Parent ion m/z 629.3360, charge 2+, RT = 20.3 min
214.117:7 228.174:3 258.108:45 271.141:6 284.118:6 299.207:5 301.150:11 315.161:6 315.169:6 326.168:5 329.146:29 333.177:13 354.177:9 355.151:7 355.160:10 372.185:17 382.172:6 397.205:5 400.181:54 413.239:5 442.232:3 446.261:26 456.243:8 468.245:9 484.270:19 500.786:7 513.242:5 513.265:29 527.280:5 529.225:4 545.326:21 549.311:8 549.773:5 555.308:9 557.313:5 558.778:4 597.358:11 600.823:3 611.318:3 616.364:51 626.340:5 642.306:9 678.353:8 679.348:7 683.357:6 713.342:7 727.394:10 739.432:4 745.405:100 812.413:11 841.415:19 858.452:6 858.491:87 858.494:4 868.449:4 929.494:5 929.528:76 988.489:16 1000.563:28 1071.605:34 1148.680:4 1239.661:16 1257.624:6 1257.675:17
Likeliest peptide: GEAAAIEAVLEGK (almost certain)
Molecular formula: C54H92N14O20 | Explained intensity: 62% | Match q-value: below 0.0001 | Organism: Akkermansia muciniphila
Annotated peaks: 745.405 = y(7), 929.528 = y(9), 400.181 = b(5), 616.364 = y(6), 258.108 = b(3), 1071.605 = y(11), 513.265 = b(6), 329.146 = b(4), 1000.563 = y(10), 446.261 = y(4), 545.326 = y(5), 372.185 = a(5), 333.177 = y(3), 301.150 = a(4), 812.413 = b(9), 727.394 = y(7)-H2O, 642.306 = b(7), 214.117 = internal-AAA, 500.786 = y(10)++, 713.342 = b(8), 382.172 = b(5)-H2O, 315.169 = y(3)-H2O, 413.239 = internal-IEAV, 858.494 = y(8), 600.823 = y(12)++

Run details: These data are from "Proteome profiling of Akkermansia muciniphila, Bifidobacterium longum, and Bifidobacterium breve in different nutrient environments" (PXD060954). The origin of the sample is Akkermansia muciniphila ATCC BAA-835. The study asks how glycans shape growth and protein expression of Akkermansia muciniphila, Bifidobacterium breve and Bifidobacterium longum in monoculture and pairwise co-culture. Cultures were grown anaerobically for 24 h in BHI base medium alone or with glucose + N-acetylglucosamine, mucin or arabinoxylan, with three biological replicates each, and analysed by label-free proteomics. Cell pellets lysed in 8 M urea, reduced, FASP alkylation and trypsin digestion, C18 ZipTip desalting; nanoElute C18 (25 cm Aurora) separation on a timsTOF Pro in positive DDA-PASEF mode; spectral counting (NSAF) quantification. Sample conditions: strain: ATCC BAA-835; treatment: monoculture; medium: BHI base medium; material: cell pellet; time: 24 h. Protein cleavage by trypsin. Spectrometer: timsTOF Pro.